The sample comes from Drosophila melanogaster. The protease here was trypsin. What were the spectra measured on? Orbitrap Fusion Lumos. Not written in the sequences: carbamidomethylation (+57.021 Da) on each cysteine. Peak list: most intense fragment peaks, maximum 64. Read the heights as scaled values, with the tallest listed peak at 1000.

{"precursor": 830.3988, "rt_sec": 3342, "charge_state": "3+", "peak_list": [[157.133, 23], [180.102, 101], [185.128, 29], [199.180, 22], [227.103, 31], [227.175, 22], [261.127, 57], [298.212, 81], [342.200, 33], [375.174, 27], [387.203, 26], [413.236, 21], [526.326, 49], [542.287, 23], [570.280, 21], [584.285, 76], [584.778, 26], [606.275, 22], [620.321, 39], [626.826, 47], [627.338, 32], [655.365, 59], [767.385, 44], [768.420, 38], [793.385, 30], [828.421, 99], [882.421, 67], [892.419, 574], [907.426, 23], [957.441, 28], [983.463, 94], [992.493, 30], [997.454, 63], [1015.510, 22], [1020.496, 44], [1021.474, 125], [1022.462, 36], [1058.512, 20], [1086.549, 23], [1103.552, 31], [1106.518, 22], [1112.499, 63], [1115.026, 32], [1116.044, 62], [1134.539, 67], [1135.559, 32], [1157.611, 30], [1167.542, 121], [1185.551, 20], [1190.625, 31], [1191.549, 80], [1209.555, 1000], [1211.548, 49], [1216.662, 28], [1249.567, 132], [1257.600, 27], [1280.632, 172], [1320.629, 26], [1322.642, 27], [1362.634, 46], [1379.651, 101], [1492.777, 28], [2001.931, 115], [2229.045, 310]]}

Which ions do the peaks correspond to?
1209.555 -> y10 | 2229.045 -> y19 | 1280.632 -> b11 | 1167.542 -> b10 | 2001.931 -> y17 | 1379.651 -> y12 | 983.463 -> y8 | 1191.549 -> y10-H2O | 584.285 -> b10^2 | 882.421 -> y7 | 997.454 -> b8 | 1112.499 -> y9 | 261.127 -> b2 | 1362.634 -> y12-NH3 | 767.385 -> y6 | 620.321 -> y5 | 1115.026 -> y19^2 | 1103.552 -> b10-CH4SO | 227.103 -> int PE | 375.174 -> b3 | 1322.642 -> y11 | 1106.518 -> y19-NH3^2

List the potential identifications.
LM[Oxidation]NLDQEHLGIPETDFSCVVR
How sure: 99%
Alternative assignments: none found
Another precursor seems to contribute: AILLDLEPGTM[Oxidation]ESVR, charge 2, m/z 830.44; its peaks: 185.128 -> b2 | 298.212 -> b3 | 526.326 -> b5 | 892.419 -> y8 | 1249.567 -> y11